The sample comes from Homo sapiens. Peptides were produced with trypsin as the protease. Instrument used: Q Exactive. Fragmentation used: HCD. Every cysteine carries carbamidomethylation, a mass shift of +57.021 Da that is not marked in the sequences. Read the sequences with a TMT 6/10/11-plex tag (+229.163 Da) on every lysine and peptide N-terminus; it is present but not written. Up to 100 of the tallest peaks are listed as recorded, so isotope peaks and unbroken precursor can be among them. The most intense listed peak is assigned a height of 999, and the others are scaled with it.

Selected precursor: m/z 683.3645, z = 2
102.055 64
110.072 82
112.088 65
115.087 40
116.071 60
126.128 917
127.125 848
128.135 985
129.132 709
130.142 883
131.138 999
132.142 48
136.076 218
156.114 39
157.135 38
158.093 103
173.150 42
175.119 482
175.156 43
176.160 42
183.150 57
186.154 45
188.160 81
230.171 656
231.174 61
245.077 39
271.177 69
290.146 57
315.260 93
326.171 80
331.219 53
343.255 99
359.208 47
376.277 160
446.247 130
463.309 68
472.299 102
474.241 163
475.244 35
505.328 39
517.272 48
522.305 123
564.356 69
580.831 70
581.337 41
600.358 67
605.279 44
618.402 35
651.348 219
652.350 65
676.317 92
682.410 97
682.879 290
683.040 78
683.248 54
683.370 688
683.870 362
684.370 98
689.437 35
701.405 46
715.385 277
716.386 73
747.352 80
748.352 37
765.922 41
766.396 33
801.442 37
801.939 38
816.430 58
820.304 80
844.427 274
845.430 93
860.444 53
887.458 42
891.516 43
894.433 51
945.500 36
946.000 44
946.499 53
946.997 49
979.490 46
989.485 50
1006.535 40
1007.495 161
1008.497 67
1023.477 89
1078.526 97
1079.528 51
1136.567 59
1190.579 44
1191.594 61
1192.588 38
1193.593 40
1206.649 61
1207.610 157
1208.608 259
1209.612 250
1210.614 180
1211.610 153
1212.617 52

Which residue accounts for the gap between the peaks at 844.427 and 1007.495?
Observed difference: 163.068. Matching residue: tyrosine (Y). Residue mass: 163.063.

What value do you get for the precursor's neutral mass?
1364.714 Da, from (m/z − 1.00728) × 2.

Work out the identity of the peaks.
y1 +R = 175.119, y4 +YAL = 522.305, y5 +E = 651.348, y7 +QD = 894.433, y8 +E = 1023.477, b1 +L = 343.255, b2 +E = 472.299, b3 +Q = 600.358, b4 +D = 715.385, b5 +E = 844.427, b6 +Y = 1007.495, b7 +A = 1078.526, y1-NH3 = 158.093, y2-NH3 = 271.177, b6-H2O = 989.485, a1 = 315.260, a5 = 816.430, a6 = 979.490, parent^2+ = 683.370, imm. E = 102.055, imm. R-NH3 = 112.088, imm. Y = 136.076, tag ion = 230.171, reporter ion = 126.128, reporter ion = 127.125, reporter ion = 128.135, reporter ion = 129.132, reporter ion = 130.142, reporter ion = 131.138, reporter ion isotope = 132.142, tag ion isotope = 231.174, y5 isotope = 652.350, parent^2+ isotope = 683.870, parent^2+ 2nd isotope = 684.370, b4 isotope = 716.386, b5 isotope = 845.430, b6 isotope = 1008.497, b7 isotope = 1079.528

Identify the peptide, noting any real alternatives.
LEQDEYALR
Match confidence: high
Runners-up: none found
Another precursor seems to contribute: EDMAALEK, 2+, precursor 682.88. Ions: y1 = 376.277, b2 = 474.241, b3 = 605.279, y3 = 618.402, b4 = 676.317, y4 = 689.437, b5 = 747.352, b6 = 860.444, y6 = 891.516